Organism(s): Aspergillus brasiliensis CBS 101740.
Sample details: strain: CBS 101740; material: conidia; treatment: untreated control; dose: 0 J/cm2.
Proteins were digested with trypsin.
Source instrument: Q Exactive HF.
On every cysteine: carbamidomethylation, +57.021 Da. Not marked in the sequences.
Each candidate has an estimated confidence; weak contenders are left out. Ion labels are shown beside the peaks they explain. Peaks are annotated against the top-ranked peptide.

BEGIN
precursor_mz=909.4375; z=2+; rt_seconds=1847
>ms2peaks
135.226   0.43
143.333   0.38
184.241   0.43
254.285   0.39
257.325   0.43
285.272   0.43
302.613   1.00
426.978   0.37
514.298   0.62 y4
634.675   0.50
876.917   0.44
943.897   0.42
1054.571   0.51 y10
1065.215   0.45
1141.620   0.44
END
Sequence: VTGM[Oxidation]TEEAQAGVNPELR 60%